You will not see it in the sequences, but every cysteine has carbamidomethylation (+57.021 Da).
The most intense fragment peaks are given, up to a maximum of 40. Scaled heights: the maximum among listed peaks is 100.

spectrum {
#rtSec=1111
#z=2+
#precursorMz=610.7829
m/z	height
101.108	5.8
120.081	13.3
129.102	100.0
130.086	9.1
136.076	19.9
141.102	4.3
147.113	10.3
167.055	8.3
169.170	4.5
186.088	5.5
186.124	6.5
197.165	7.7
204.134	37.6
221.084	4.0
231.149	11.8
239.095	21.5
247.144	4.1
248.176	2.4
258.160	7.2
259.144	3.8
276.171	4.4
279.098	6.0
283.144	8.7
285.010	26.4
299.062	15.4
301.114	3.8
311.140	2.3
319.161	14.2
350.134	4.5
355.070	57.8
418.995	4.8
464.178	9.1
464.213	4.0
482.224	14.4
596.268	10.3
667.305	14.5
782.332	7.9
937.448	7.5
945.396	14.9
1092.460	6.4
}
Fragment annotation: 147.113 = y1 +K, 204.134 = y2 +G, 319.161 = y3 +D, 482.224 = y4 +Y, 596.268 = y5 +N, 667.305 = y6 +A, 782.332 = y7 +D, 945.396 = y8 +Y, 1092.460 = y9 +F, 276.171 = b2 +KF, 129.102 = y1-H2O, 130.086 = y1-NH3, 186.124 = y2-H2O, 464.213 = y4-H2O, 258.160 = b2-H2O, 259.144 = b2-NH3, 101.108 = a1, 248.176 = a2, 301.114 = internal-DAN, 350.134 = internal-YDA, 464.178 = internal-YDAN, 120.081 = imm F, 136.076 = imm Y
Proposed peptide: KFYDANYDGK
Certainty: very high, 99%
Modifications: none | Chemical formula: C56H77N13O18 | Precursor mass error: +0.2 ppm | Intensity explained: 62% | Taxon: Mus musculus | Neutral mass: 1219.551 Da | Residues the ladder does not order: none

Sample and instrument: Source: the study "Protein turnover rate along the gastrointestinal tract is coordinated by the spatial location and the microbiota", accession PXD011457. This one is from Mus musculus. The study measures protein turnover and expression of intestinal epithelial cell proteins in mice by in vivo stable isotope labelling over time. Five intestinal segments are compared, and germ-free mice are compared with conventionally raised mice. Protease for the digest: trypsin. MS2 fragmentation method: HCD.